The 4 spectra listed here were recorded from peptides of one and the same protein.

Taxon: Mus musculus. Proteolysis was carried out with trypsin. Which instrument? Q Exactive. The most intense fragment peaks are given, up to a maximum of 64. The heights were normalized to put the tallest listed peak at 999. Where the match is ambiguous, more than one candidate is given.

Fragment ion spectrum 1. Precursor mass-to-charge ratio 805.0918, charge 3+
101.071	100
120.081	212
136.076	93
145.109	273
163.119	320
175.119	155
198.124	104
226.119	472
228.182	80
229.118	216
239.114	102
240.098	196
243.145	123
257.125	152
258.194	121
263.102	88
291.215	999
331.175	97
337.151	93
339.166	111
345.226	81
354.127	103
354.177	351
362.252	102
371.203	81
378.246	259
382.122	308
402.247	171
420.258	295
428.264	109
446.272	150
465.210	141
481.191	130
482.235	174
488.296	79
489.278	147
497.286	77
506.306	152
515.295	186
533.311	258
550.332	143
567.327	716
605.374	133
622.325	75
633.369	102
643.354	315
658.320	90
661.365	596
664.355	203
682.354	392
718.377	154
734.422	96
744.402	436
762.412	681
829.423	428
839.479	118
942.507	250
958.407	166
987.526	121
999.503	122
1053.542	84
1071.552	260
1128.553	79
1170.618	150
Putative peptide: [iTRAQ4plex]-LSTSQTPQQQVELFDFEK[iTRAQ4plex] (90%)
Annotated peaks: Imm-Q at 101.071; Imm-F at 120.081; whole tag at 145.109; PQ-CO internal at 198.124; PQ internal at 226.119; VE internal at 229.118; QQ internal at 257.125; b_1 at 258.194; FD internal at 263.102; y_1 at 291.215; b_2 at 345.226; PQQ internal at 354.177; y_2-H2O at 402.247; y_2 at 420.258; b_3-H2O at 428.264; b_3 at 446.272; PQQQ internal at 482.235; b_4-H2O at 515.295; b_4 at 533.311; y_3 at 567.327; a_5 at 633.369; b_5-H2O at 643.354; b_5 at 661.365; y_4 at 682.354; a_6 at 734.422; b_6-H2O at 744.402; b_6 at 762.412; y_5 at 829.423; y_6 at 942.507; b_8 at 987.526; y_7-H2O at 1053.542; y_7 at 1071.552; y_8 at 1170.618

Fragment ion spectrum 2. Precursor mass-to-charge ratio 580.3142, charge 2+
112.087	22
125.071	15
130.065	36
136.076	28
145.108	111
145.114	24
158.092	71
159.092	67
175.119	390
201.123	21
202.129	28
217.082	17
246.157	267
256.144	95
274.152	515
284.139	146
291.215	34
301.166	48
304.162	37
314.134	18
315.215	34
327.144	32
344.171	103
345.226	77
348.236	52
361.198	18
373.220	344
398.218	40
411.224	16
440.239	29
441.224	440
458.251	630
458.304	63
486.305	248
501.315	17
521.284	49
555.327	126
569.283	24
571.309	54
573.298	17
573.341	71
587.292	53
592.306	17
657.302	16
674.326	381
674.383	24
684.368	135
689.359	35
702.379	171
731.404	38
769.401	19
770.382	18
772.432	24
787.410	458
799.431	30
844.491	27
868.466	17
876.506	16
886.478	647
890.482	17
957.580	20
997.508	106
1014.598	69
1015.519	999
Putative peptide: [iTRAQ4plex]-EVLSEPWR (99%)
Annotated peaks: Imm-R-NH3 at 112.087; whole tag at 145.108; y_1-NH3 at 158.092; Imm-W at 159.092; y_1 at 175.119; LS internal at 201.123; SE internal at 217.082; a_1 at 246.157; PW-CO internal at 256.144; b_1 at 274.152; PW internal at 284.139; SEP internal at 314.134; y_2-NH3 at 344.171; a_2 at 345.226; y_2 at 361.198; b_2 at 373.220; y_3-H2O at 440.239; y_3-NH3 at 441.224; y_3 at 458.251; b_3 at 486.305; b_4-H2O at 555.327; y_4-H2O at 569.283; precursor-H2O^2 at 571.309; b_4 at 573.341; y_4 at 587.292; y_5-NH3 at 657.302; y_5 at 674.326; a_5 at 674.383; b_5-H2O at 684.368; b_5 at 702.379; y_6-H2O at 769.401; y_6-NH3 at 770.382; y_6 at 787.410; b_6 at 799.431; y_7-H2O at 868.466; y_7 at 886.478

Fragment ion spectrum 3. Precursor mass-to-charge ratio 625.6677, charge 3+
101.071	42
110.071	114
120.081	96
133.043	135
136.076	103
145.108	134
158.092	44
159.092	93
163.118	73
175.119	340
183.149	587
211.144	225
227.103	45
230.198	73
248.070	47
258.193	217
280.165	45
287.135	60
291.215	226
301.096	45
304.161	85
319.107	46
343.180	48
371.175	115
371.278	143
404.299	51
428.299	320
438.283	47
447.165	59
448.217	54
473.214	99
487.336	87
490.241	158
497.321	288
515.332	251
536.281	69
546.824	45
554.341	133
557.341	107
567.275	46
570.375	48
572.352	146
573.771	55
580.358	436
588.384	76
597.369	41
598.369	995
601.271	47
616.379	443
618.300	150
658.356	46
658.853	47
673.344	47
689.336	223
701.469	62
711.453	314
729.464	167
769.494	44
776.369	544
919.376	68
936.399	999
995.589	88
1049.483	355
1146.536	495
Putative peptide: [iTRAQ4plex]-LLGSTIPLC[Carbamidomethyl]SAQWER (99%)
Annotated peaks: Imm-Q at 101.071; Imm-C(cam) at 133.043; whole tag at 145.108; y_1-NH3 at 158.092; Imm-W at 159.092; y_1 at 175.119; IP-CO internal at 183.149; IP internal at 211.144; a_1 at 230.198; C[Carbamidomethyl]S internal at 248.070; b_1 at 258.193; y_2-NH3 at 287.135; C[Carbamidomethyl]SA-H2O internal at 301.096; y_2 at 304.161; C[Carbamidomethyl]SA internal at 319.107; PLC[Carbamidomethyl] internal at 371.175; b_2 at 371.278; b_3 at 428.299; C[Carbamidomethyl]SAQ internal at 447.165; y_3-NH3 at 473.214; a_4 at 487.336; y_3 at 490.241; b_4-H2O at 497.321; b_4 at 515.332; y_9^2 at 573.771; a_5 at 588.384; b_5-H2O at 598.369; y_4-NH3 at 601.271; b_5 at 616.379; y_4 at 618.300; y_5 at 689.336; a_6 at 701.469; b_6-H2O at 711.453; b_6 at 729.464; y_6 at 776.369; y_7-NH3 at 919.376; y_7 at 936.399; y_8 at 1049.483; y_9 at 1146.536

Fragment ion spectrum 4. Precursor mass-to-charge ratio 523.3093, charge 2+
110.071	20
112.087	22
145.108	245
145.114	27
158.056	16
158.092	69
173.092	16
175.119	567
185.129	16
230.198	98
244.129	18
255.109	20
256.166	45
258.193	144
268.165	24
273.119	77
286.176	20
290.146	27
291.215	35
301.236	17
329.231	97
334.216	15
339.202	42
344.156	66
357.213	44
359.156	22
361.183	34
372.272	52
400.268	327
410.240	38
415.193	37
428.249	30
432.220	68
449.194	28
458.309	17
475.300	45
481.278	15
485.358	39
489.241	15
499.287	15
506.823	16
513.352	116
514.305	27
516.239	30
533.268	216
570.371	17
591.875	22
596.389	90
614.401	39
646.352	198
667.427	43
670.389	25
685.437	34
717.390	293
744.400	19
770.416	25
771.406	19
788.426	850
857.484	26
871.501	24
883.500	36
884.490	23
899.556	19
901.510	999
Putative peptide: [iTRAQ4plex]-LAALTAADR (99%)
Annotated peaks: Imm-R-NH3 at 112.087; whole tag at 145.108; y_1-NH3 at 158.092; TA internal at 173.092; y_1 at 175.119; AL internal at 185.129; a_1 at 230.198; TAA internal at 244.129; AAL internal at 256.166; b_1 at 258.193; ALT-H2O internal at 268.165; y_2-NH3 at 273.119; ALT internal at 286.176; y_2 at 290.146; a_2 at 301.236; b_2 at 329.231; y_3-NH3 at 344.156; AALT internal at 357.213; TAAD internal at 359.156; y_3 at 361.183; a_3 at 372.272; b_3 at 400.268; y_4-NH3 at 415.193; y_4 at 432.220; a_4 at 485.358; b_4 at 513.352; precursor-H2O^2 at 514.305; y_5-NH3 at 516.239; y_5 at 533.268; b_5-H2O at 596.389; b_5 at 614.401; y_6 at 646.352; b_6-H2O at 667.427; b_6 at 685.437; y_7 at 717.390; y_8-H2O at 770.416; y_8-NH3 at 771.406; y_8 at 788.426; b_8 at 871.501

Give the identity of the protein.
Carnitine O-palmitoyltransferase 1, liver isoform (Cpt1a, P97742).

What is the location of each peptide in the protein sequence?
LLGSTIPLCSAQWER (296-310), LAALTAADR (380-388), EVLSEPWR (676-683), LSTSQTPQQQVELFDFEK (684-701).

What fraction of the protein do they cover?
Of 773 residues, they cover 50 (6%).